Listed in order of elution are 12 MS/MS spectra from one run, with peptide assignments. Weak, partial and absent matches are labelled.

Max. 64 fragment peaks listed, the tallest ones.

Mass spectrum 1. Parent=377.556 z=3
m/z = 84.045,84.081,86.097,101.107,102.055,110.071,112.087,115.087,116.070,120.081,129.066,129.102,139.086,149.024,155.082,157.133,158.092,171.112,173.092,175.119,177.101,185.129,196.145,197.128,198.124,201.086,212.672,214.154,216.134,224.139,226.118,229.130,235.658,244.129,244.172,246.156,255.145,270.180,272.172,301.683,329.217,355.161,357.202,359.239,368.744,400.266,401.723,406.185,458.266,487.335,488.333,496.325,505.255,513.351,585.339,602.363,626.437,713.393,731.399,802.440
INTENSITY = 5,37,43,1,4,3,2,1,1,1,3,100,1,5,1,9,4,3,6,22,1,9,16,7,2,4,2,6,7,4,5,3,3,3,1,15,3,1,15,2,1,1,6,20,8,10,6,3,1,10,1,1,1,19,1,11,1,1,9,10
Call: SKIAEDKIAR
Reliability: high
Theoretical neutral mass: 1129.6455 Da; Explained intensity: 47%; Bond coverage: 8 of 9
Marked peaks:
m/z 84.045: imm(E-H2O)
m/z 84.081: imm(K-NH3)
m/z 86.097: imm(L/I)
m/z 101.107: imm(K)
m/z 102.055: imm(E)
m/z 112.087: imm(R-NH3)
m/z 158.092: y_1-NH3
m/z 175.119: y_1
m/z 198.124: b_2-H2O
m/z 216.134: b_2
m/z 229.130: y_2-NH3
m/z 235.658: y_4-NH3(2+)
m/z 244.172: y_4(2+)
m/z 246.156: y_2
m/z 301.683: y_5(2+)
m/z 329.217: b_3
m/z 357.202: y_6-H2O(2+)
m/z 359.239: y_3
m/z 401.723: y_7(2+)
m/z 458.266: y_8(2+)
m/z 487.335: y_4
m/z 585.339: y_5-NH3
m/z 602.363: y_5
m/z 713.393: y_6-H2O
m/z 731.399: y_6
m/z 802.440: y_7

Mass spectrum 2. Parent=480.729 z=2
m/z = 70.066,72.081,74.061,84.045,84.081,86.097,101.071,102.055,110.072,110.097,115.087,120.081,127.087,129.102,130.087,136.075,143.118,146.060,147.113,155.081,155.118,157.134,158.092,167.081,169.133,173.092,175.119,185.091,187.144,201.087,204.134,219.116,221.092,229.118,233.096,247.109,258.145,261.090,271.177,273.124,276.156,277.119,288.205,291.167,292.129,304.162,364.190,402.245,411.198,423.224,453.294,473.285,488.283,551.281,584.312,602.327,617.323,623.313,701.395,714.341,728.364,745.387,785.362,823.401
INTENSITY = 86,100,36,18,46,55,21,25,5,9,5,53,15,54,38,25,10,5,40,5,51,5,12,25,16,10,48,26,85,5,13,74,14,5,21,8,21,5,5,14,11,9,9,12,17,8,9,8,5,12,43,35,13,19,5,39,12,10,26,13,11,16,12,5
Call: M(ox)VYGAFEK
Reliability: high
Theoretical neutral mass: 959.4423 Da; Explained intensity: 39%; Bond coverage: 5 of 7
Marked peaks:
m/z 72.081: imm(V)
m/z 84.045: imm(E-H2O)
m/z 84.081: imm(K-NH3)
m/z 102.055: imm(E)
m/z 120.081: imm(F)
m/z 129.102: y_1-H2O
m/z 130.087: y_1-NH3
m/z 136.075: imm(Y)
m/z 147.113: y_1
m/z 219.116: a_2
m/z 247.109: b_2
m/z 258.145: y_2-H2O
m/z 276.156: y_2
m/z 292.129: int(YGA)
m/z 423.224: y_3
m/z 551.281: y_5
m/z 714.341: y_6

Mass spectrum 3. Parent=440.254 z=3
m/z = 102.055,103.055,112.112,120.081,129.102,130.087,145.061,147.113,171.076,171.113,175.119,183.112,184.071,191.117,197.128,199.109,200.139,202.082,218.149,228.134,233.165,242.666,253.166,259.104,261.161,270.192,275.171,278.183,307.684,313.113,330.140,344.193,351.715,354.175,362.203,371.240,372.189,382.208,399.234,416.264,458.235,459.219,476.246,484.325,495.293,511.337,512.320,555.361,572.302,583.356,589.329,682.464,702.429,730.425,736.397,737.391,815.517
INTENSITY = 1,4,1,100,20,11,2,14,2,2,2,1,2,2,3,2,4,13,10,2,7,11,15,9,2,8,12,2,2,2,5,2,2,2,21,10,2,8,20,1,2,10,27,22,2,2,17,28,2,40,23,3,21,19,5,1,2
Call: LRELAFLNSGAK
Reliability: high
Theoretical neutral mass: 1317.7405 Da; Explained intensity: 92%; Bond coverage: 10 of 11
Marked peaks:
m/z 102.055: imm(E)
m/z 120.081: imm(F)
m/z 129.102: y_1-H2O
m/z 130.087: y_1-NH3
m/z 145.061: int(SG)
m/z 147.113: y_1
m/z 184.071: int(NS-H2O)
m/z 191.117: b_3-H2O(2+)
m/z 200.139: y_2-H2O
m/z 202.082: int(NS)
m/z 218.149: y_2
m/z 228.134: int(LN)
m/z 233.165: int(FL-CO)
m/z 253.166: b_2-NH3
m/z 259.104: int(NSG)
m/z 261.161: int(FL)
m/z 270.192: b_2
m/z 275.171: y_3
m/z 330.140: int(NSGA)
m/z 344.193: y_4-H2O
m/z 362.203: y_4
m/z 371.240: a_3
m/z 372.189: int(LNSG)
m/z 382.208: b_3-NH3
m/z 399.234: b_3
m/z 458.235: y_5-H2O
m/z 459.219: y_5-NH3
m/z 476.246: y_5
m/z 484.325: a_4
m/z 495.293: b_4-NH3
m/z 512.320: b_4
m/z 555.361: a_5
m/z 572.302: y_6-NH3
m/z 583.356: b_5
m/z 589.329: y_6
m/z 702.429: a_6
m/z 730.425: b_6
m/z 736.397: y_7

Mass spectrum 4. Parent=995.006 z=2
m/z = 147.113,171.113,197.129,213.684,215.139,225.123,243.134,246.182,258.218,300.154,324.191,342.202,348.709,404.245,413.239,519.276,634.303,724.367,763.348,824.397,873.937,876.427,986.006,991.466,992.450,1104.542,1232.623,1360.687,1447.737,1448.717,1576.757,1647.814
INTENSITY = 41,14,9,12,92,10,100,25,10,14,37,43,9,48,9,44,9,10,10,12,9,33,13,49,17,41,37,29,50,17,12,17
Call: EIVAESGAKIDIEDDGTVK
Reliability: high
Theoretical neutral mass: 1987.9950 Da; Explained intensity: 92%; Bond coverage: 15 of 18
Marked peaks:
m/z 147.113: y_1
m/z 171.113: int(VA)
m/z 215.139: a_2
m/z 225.123: b_2-H2O
m/z 243.134: b_2
m/z 246.182: y_2
m/z 300.154: int(VAE)
m/z 324.191: b_3-H2O
m/z 342.202: b_3
m/z 404.245: y_4
m/z 413.239: b_4
m/z 519.276: y_5
m/z 634.303: y_6
m/z 724.367: y_14(2+)
m/z 763.348: y_7
m/z 824.397: y_16(2+)
m/z 873.937: y_17(2+)
m/z 876.427: y_8
m/z 986.006: precursor-H2O(2+)
m/z 991.466: y_9
m/z 1104.542: y_10
m/z 1232.623: y_11
m/z 1360.687: y_13
m/z 1447.737: y_14
m/z 1576.757: y_15
m/z 1647.814: y_16

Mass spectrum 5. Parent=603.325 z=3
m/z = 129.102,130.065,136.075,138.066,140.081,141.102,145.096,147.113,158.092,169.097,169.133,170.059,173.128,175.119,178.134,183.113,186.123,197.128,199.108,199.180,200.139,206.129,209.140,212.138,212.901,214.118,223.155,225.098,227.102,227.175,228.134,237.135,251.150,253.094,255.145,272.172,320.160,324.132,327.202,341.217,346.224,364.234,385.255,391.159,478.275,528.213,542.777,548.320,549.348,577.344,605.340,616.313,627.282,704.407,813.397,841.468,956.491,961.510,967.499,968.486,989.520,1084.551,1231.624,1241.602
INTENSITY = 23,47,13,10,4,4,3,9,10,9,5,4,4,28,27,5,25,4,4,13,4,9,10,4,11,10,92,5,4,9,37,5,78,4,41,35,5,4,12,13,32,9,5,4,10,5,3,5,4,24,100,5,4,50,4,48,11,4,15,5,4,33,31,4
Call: HLINVFGADHVGYIPR
Reliability: high
Theoretical neutral mass: 1806.9529 Da; Explained intensity: 79%; Bond coverage: 13 of 15
Marked peaks:
m/z 136.075: imm(Y)
m/z 158.092: y_1-NH3
m/z 175.119: y_1
m/z 186.123: int(NV-CO)
m/z 199.180: int(LI-CO)
m/z 200.139: int(IN-CO)
m/z 209.140: int(HV-CO)
m/z 214.118: int(NV)
m/z 223.155: a_2
m/z 225.098: int(DH-CO)
m/z 227.175: int(LI)
m/z 228.134: int(IN)
m/z 237.135: int(HV)
m/z 251.150: b_2
m/z 253.094: int(DH)
m/z 255.145: y_2-NH3
m/z 272.172: y_2
m/z 320.160: int(VGY)
m/z 324.132: int(ADH)
m/z 327.202: int(INV)
m/z 341.217: int(LIN)
m/z 346.224: b_3-H2O
m/z 364.234: b_3
m/z 385.255: y_3
m/z 391.159: int(FGAD)
m/z 478.275: b_4
m/z 542.777: y_10(2+)
m/z 548.320: y_4
m/z 549.348: a_5
m/z 577.344: b_5
m/z 605.340: y_5
m/z 616.313: y_11(2+)
m/z 704.407: y_6
m/z 841.468: y_7
m/z 956.491: y_8
m/z 967.499: b_9
m/z 1084.551: y_10
m/z 1231.624: y_11

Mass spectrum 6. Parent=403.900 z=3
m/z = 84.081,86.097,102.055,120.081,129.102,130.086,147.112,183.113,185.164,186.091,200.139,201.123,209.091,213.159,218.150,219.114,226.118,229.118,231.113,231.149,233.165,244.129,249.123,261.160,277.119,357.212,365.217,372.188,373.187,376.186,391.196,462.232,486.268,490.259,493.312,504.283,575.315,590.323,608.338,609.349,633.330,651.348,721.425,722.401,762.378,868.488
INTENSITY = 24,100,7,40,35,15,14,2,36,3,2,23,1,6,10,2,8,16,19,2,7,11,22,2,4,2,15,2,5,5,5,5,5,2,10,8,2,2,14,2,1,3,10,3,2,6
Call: LVEFLDKFAK
Reliability: high
Theoretical neutral mass: 1208.6805 Da; Explained intensity: 89%; Bond coverage: 8 of 9
Marked peaks:
m/z 84.081: imm(K-NH3)
m/z 86.097: imm(L/I)
m/z 102.055: imm(E)
m/z 120.081: imm(F)
m/z 129.102: y_1-H2O
m/z 130.086: y_1-NH3
m/z 147.112: y_1
m/z 183.113: y_3(2+)
m/z 185.164: a_2
m/z 200.139: y_2-H2O
m/z 201.123: y_2-NH3
m/z 213.159: b_2
m/z 218.150: y_2
m/z 219.114: int(FA)
m/z 229.118: int(VE)
m/z 233.165: int(FL-CO)
m/z 244.129: int(DK)
m/z 249.123: int(EF-CO)
m/z 261.160: int(FL)
m/z 277.119: int(EF)
m/z 357.212: int(LDK)
m/z 365.217: y_3
m/z 376.186: int(VEF)
m/z 391.196: int(DKF)
m/z 462.232: int(DKFA)
m/z 493.312: y_4
m/z 504.283: int(FLDK)
m/z 590.323: y_5-H2O
m/z 608.338: y_5
m/z 721.425: y_6
m/z 868.488: y_7

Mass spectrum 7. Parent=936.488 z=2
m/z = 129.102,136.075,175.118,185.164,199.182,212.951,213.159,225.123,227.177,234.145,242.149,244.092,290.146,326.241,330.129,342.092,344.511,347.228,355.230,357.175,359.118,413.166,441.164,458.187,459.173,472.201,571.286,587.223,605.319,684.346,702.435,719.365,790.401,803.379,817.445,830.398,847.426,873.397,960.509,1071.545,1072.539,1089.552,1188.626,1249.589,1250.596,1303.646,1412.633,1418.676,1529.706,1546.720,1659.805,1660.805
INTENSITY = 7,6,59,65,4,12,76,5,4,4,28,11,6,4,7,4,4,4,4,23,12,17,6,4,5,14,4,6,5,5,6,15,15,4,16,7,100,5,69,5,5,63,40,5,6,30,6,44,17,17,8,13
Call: VIIQDDVEIGANTTIDR
Reliability: high
Theoretical neutral mass: 1870.9636 Da; Explained intensity: 86%; Bond coverage: 13 of 16
Marked peaks:
m/z 175.118: y_1
m/z 185.164: a_2
m/z 213.159: b_2
m/z 227.177: int(II)
m/z 242.149: int(IQ)
m/z 244.092: int(QD)
m/z 290.146: y_2
m/z 326.241: b_3
m/z 330.129: int(DDV)
m/z 355.230: int(IIQ)
m/z 357.175: int(IQD)
m/z 359.118: int(QDD)
m/z 458.187: int(QDDV)
m/z 459.173: int(DDVE)
m/z 472.201: int(IQDD)
m/z 605.319: y_5
m/z 684.346: b_6
m/z 719.365: y_6
m/z 790.401: y_7
m/z 830.398: y_15(2+)
m/z 847.426: y_8
m/z 960.509: y_9
m/z 1071.545: y_10-H2O
m/z 1072.539: y_10-NH3
m/z 1089.552: y_10
m/z 1188.626: y_11
m/z 1303.646: y_12
m/z 1418.676: y_13
m/z 1529.706: y_14-NH3
m/z 1546.720: y_14
m/z 1659.805: y_15
m/z 1660.805: y_15 13C

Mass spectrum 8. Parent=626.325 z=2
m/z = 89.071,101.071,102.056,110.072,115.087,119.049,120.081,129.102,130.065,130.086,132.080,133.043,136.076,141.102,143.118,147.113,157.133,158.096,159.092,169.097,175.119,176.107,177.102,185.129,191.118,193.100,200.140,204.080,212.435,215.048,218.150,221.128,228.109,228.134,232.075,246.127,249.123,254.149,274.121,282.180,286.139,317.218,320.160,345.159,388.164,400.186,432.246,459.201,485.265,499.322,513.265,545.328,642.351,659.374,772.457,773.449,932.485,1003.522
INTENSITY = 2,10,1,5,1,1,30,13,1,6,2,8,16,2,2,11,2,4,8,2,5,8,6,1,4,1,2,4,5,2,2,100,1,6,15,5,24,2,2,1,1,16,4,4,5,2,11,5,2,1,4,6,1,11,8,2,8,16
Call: TFAC(cam)INIDGLK
Reliability: high
Theoretical neutral mass: 1250.6329 Da; Explained intensity: 75%; Bond coverage: 8 of 10
Marked peaks:
m/z 120.081: imm(F)
m/z 129.102: y_1-H2O
m/z 130.086: y_1-NH3
m/z 133.043: imm(C(cam))
m/z 147.113: y_1
m/z 200.140: int(IN-CO)
m/z 204.080: int(AC(cam)-CO)
m/z 221.128: a_2
m/z 228.134: int(IN)
m/z 232.075: int(AC(cam))
m/z 246.127: int(C(cam)I-CO)
m/z 249.123: b_2
m/z 274.121: int(C(cam)I)
m/z 286.139: int(IDG)
m/z 317.218: y_3
m/z 320.160: b_3
m/z 345.159: int(AC(cam)I)
m/z 388.164: int(C(cam)IN)
m/z 432.246: y_4
m/z 459.201: int(AC(cam)IN)
m/z 545.328: y_5
m/z 642.351: y_6-NH3
m/z 659.374: y_6
m/z 772.457: y_7
m/z 932.485: y_8
m/z 1003.522: y_9

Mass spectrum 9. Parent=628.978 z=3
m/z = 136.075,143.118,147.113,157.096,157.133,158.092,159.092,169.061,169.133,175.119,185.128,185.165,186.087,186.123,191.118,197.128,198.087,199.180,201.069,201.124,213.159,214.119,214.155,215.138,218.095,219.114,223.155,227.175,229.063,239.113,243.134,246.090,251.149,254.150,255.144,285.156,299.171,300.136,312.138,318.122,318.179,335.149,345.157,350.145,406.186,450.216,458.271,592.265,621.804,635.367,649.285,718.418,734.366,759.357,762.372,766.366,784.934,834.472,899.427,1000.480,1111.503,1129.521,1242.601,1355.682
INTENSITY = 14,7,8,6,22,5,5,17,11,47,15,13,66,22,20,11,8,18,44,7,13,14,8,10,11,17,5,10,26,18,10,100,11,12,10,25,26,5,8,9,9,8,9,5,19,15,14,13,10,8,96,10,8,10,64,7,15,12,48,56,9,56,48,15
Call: MNVGQILETHLGWAC(cam)R
Reliability: high
Theoretical neutral mass: 1883.9135 Da; Explained intensity: 71%; Bond coverage: 13 of 15
Marked peaks:
m/z 157.096: int(VG)
m/z 158.092: y_1-NH3
m/z 159.092: imm(W)
m/z 175.119: y_1
m/z 186.087: int(GQ)
m/z 186.123: int(NV-CO)
m/z 199.180: int(IL-CO)
m/z 214.119: int(NV)
m/z 215.138: int(LE-CO)
m/z 218.095: a_2
m/z 223.155: int(HL-CO)
m/z 227.175: int(IL)
m/z 229.063: b_2-NH3
m/z 239.113: int(TH)
m/z 243.134: int(LE)
m/z 246.090: b_2
m/z 251.149: int(HL)
m/z 285.156: int(VGQ)
m/z 299.171: int(GQI)
m/z 318.122: y_2-NH3
m/z 335.149: y_2
m/z 345.157: b_3
m/z 406.186: y_3
m/z 450.216: y_7(2+)
m/z 592.265: y_4
m/z 621.804: y_10(2+)
m/z 649.285: y_5
m/z 762.372: y_6
m/z 899.427: y_7
m/z 1000.480: y_8
m/z 1111.503: y_9-H2O
m/z 1129.521: y_9
m/z 1242.601: y_10
m/z 1355.682: y_11

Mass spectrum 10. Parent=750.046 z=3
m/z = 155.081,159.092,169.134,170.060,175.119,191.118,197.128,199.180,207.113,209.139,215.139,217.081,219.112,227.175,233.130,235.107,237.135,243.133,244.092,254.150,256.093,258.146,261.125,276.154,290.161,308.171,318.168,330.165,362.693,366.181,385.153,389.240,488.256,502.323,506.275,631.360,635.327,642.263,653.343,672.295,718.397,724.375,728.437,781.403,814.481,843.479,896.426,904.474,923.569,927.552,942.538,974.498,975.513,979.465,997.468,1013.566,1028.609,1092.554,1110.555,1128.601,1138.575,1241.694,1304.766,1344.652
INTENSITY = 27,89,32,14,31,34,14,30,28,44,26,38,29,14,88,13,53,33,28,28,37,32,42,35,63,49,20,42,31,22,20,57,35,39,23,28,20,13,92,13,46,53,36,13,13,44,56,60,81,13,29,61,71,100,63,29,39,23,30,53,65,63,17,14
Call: HVAPTFAGDTIYAWSEIIEK
Reliability: medium
Other candidates: HVAPTFAGDTIYAWSEILEK [very low]
Leucine and isoleucine cannot be told apart here.
Marked peaks (top candidate):
m/z 159.092: imm(W)
m/z 191.118: int(FA-CO)
m/z 197.128: int(TI-H2O)
m/z 199.180: int(II-CO)
m/z 207.113: int(YA-CO)
m/z 209.139: a_2
m/z 215.139: int(TI)
m/z 217.081: int(DT)
m/z 219.112: int(FA)
m/z 227.175: int(II)
m/z 235.107: int(YA)
m/z 237.135: b_2
m/z 243.133: int(EI)
m/z 244.092: int(AGD)
m/z 258.146: y_2-H2O
m/z 276.154: y_2
m/z 290.161: b_3-H2O
m/z 308.171: b_3
m/z 318.168: b_6-H2O(2+)
m/z 330.165: int(DTI)
m/z 362.693: b_7(2+)
m/z 389.240: y_3
m/z 488.256: y_8(2+)
m/z 502.323: y_4
m/z 506.275: b_5
m/z 631.360: y_5
m/z 635.327: b_6-H2O
m/z 653.343: b_6
m/z 718.397: y_6
m/z 724.375: b_7
m/z 781.403: b_8
m/z 896.426: b_9
m/z 904.474: y_7
m/z 975.513: y_8
m/z 979.465: b_10-H2O
m/z 997.468: b_10
m/z 1092.554: b_11-H2O
m/z 1110.555: b_11
m/z 1138.575: y_9
m/z 1344.652: b_13

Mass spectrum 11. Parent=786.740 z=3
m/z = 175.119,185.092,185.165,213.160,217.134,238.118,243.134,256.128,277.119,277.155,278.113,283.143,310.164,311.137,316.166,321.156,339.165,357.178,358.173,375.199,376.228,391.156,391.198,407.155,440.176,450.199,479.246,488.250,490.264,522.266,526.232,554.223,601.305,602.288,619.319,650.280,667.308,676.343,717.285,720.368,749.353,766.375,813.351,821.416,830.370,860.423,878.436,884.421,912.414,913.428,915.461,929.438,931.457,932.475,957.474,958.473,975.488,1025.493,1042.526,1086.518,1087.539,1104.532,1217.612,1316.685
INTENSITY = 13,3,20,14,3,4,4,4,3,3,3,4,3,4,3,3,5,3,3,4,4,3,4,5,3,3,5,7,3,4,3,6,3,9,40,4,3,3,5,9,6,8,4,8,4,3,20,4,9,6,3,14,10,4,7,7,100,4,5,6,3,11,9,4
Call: VLYFENYIVIEPGTTPFAER
Reliability: high
Theoretical neutral mass: 2357.1943 Da; Explained intensity: 84%; Bond coverage: 14 of 19
Marked peaks:
m/z 175.119: y_1
m/z 185.165: a_2
m/z 213.160: b_2
m/z 238.118: int(PGT-H2O)
m/z 243.134: int(IE)
m/z 256.128: int(PGT)
m/z 277.119: int(FE)
m/z 277.155: int(LY)
m/z 278.113: int(NY)
m/z 283.143: int(YF-CO)
m/z 310.164: y_5(2+)
m/z 311.137: int(YF)
m/z 316.166: int(PFA)
m/z 357.178: int(PGTT)
m/z 358.173: y_3-NH3
m/z 375.199: y_3
m/z 391.198: int(NYI)
m/z 407.155: int(ENY)
m/z 479.246: y_9-H2O(2+)
m/z 488.250: y_9(2+)
m/z 490.264: int(NYIV)
m/z 522.266: y_4
m/z 554.223: int(YFEN)
m/z 601.305: y_5-H2O
m/z 602.288: y_5-NH3
m/z 619.319: y_5
m/z 720.368: y_6
m/z 749.353: b_6-NH3
m/z 766.375: b_6
m/z 821.416: y_7
m/z 860.423: y_8-H2O
m/z 878.436: y_8
m/z 912.414: b_7-NH3
m/z 929.438: b_7
m/z 957.474: y_9-H2O
m/z 958.473: y_9-H2O 13C
m/z 975.488: y_9
m/z 1025.493: b_8-NH3
m/z 1042.526: b_8
m/z 1086.518: y_10-H2O
m/z 1104.532: y_10
m/z 1217.612: y_11
m/z 1316.685: y_12

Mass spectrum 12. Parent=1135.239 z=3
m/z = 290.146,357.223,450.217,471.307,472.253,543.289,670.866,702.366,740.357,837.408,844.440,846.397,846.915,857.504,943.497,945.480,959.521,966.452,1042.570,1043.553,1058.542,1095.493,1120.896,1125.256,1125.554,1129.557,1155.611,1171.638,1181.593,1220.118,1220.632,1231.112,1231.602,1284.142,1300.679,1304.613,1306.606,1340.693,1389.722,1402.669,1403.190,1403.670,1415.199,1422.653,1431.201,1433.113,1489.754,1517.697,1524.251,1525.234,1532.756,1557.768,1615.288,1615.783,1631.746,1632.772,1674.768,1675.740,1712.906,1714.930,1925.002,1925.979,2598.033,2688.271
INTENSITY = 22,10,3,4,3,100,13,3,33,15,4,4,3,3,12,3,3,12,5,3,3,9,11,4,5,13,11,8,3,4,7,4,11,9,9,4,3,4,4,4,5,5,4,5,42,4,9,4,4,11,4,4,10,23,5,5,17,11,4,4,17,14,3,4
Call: SLRADGPFVVLNAAAMVPDRVEEELFGTEDR
Reliability: fairly high
Theoretical neutral mass: 3402.6878 Da; Explained intensity: 65%; Bond coverage: 14 of 30
Marked peaks:
m/z 290.146: y_2
m/z 357.223: b_3
m/z 472.253: b_9(2+)
m/z 543.289: b_5
m/z 670.866: b_13(2+)
m/z 740.357: y_12(2+)
m/z 837.408: y_7
m/z 844.440: b_8
m/z 846.397: y_14(2+)
m/z 943.497: b_9
m/z 966.452: y_8
m/z 1042.570: b_10
m/z 1095.493: y_9
m/z 1129.557: precursor-NH3(3+)
m/z 1231.112: y_22(2+)
m/z 1284.142: b_24(2+)
m/z 1340.693: b_25(2+)
m/z 1431.201: y_26(2+)
m/z 1524.251: y_28(2+)
m/z 1557.768: b_29(2+)
m/z 1615.288: b_30(2+)
m/z 1615.783: b_30(2+) 13C
m/z 1674.768: y_14-NH3
m/z 1712.906: b_17
m/z 1925.002: b_19

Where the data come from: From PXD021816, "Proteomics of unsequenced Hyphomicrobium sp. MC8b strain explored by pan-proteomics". The sample was taken from Hyphomicrobium sp. MC8b. Recorded for this sample: strain: MC8b; material: cells; medium: mineral minimal medium; time: exponential phase; genome: PRJEB40967. The proteins underwent trypsin digestion. The instrument in this experiment was Q Exactive HF.